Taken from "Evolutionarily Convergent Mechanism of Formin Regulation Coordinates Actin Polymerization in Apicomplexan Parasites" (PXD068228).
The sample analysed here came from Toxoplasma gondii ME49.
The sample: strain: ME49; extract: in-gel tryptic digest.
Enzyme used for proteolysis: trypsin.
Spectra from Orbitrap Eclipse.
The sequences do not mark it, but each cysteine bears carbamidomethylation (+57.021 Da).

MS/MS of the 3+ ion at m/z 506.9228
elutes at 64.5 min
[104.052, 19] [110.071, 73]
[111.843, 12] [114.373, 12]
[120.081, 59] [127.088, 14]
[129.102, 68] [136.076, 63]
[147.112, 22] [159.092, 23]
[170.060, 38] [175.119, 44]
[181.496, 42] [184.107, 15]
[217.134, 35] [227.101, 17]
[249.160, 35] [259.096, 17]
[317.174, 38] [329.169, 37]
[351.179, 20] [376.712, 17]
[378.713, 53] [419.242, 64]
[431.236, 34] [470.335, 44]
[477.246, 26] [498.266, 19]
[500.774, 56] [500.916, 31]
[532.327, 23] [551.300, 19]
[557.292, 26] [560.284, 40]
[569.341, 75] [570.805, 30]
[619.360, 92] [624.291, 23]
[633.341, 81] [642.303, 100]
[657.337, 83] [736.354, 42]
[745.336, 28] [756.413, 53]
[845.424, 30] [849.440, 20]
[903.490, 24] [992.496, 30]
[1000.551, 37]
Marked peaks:
175.119  y1 +R
419.242  y3 +PF
532.327  y4 +I
619.360  y5 +S
756.413  y6 +H
378.713  y6^2
903.490  y7 +F
1000.551  y8 +P
500.774  y8^2
551.300  y9^2 +T
570.805  y10-H2O^2
745.336  b7-H2O
500.916  precursor-H2O^3
104.052  Imm-M
110.071  Imm-H
120.081  Imm-F
Ranked matches:
- QTMGTPFHSIPFR [0.99]
Elemental formula: C69H103N19O18S
Calculated mass: 1517.7449 Da
Mass error: +1.1 ppm
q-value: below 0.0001
From protein: DNA-directed RNA polymerase subunit beta (POLR1B, S8F8D7)
Protein positions: 868-880
Species: Toxoplasma gondii